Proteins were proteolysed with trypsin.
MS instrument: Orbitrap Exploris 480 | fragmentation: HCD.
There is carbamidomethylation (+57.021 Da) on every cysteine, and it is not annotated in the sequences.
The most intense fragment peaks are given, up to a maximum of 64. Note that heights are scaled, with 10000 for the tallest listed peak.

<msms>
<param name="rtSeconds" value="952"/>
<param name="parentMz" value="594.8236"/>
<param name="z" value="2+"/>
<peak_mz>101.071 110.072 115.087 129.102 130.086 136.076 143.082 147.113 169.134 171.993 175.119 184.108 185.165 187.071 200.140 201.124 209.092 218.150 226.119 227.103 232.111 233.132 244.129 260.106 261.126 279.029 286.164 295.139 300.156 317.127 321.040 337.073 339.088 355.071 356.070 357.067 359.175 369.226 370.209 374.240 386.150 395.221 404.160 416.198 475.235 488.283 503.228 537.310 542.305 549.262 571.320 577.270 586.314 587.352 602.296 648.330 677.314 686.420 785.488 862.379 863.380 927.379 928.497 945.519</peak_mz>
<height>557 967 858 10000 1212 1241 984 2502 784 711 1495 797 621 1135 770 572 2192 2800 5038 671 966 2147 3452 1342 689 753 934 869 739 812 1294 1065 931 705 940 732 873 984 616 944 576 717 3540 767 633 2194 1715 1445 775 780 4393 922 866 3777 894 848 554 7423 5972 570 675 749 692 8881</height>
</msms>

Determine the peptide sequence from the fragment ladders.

The precursor at m/z 594.8236, charge 2+, has a neutral mass of 1187.633 Da.

y-ion ladder, read starting at the C-terminus, from H2O plus a proton (19.018):
y1 147.113: +128.095 = K
y2 218.150: +71.037 = A
y ion 374.240: +156.090 = possibly R, or G + V (order not shown)
y ion 488.283: +114.043 = N
y ion 587.352: +99.069 = V
y ion 686.420: +99.068 = V
y ion 785.488: +99.068 = V
y ion 945.519: +160.031 = C(+57.02)
From the end of the y ladder to the whole peptide (MH+): 243.12 = possibly D + K, or R + S (order not shown)

The b series is read from the N-terminus and starts from a proton (1.007):
b2 244.129: +243.122 = possibly D + K, or R + S (order not shown)
b3 404.160: +160.031 = C(+57.02)
b4 503.228: +99.068 = V
b5 602.296: +99.068 = V

Combined: [gap 243.122]CVVVN[gap 156.090]AK. These steps give only the mass of each gap.

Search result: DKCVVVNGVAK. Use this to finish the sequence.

- DK: calculated 243.122, observed 243.122
- GV: calculated 156.090, observed 156.090
Peptide mass: 1187.633 Da (calculated).

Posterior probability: 99%
Fragment ions: 129.10: y1-H2O, 130.09: y1-NH3, 147.11: y1, 200.14: y2-H2O, 201.12: y2-NH3, 218.15: y2, 226.12: b2-H2O, 227.10: b2-NH3, 232.11: internal-CV-CO, 244.13: b2, 260.11: internal-CV, 359.18: internal-CVV, 370.21: internal-VVNG, 374.24: y4, 386.15: b3-H2O, 404.16: b3, 475.24: a4, 488.28: y5, 503.23: b4, 537.31: y10++, 586.31: prec-NH3++, 587.35: y6, 602.30: b5, 686.42: y7, 785.49: y8, 928.50: y9-NH3, 945.52: y9